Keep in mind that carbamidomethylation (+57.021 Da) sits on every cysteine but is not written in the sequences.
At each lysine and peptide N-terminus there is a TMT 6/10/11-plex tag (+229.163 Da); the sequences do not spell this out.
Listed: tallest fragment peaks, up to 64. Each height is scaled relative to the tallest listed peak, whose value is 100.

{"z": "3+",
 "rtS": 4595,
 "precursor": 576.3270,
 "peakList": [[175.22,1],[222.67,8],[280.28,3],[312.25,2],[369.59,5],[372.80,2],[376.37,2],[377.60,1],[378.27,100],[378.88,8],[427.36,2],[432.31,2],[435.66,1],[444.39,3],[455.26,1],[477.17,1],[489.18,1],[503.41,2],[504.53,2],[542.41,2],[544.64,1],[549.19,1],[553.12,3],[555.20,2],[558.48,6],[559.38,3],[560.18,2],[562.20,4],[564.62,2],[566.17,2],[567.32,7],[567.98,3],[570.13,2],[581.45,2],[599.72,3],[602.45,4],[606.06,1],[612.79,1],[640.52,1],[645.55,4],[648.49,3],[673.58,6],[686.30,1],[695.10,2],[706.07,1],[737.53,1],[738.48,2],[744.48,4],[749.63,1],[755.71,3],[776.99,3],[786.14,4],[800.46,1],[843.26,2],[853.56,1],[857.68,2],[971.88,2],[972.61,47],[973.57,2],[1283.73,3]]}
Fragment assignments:
444.39 y3 +LRR
222.67 y3(2+)
280.28 y4(2+) +D
378.27 y6(2+) +PV
648.49 y12(2+)
432.31 b2 +SD
602.45 b4 +AV
673.58 b5 +A
744.48 b6 +A
857.68 b7 +L
972.61 b8 +D
1283.73 b11 +PVD
776.99 b13(2+) +LR
542.41 y4-17
738.48 y6-17
645.55 a5
973.57 b8 isotope
Call: SDAVAALDPVDLRR
Assignment confidence: 99%
Could also be: none
Calculated mass: 1725.9576 Da; Precursor mass error: +0.9 ppm; Explained intensity: 67%; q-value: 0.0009; Observed mass: 1725.959 Da; Residues the ladder does not order: S1-D2, A3-V4, P9-V10, L12-R13

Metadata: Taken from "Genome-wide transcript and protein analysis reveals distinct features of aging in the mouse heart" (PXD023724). Derived from Mus musculus. Conditions of this sample: strain: Diversity Outbred; material: heart; mixed in run: 10 mice of ages 6, 12 and 18 months, both sexes. The digest was prepared with trypsin. Instrument and fragmentation method: Orbitrap Fusion, CID. Expect fragment mass errors of up to 0.5 m/z.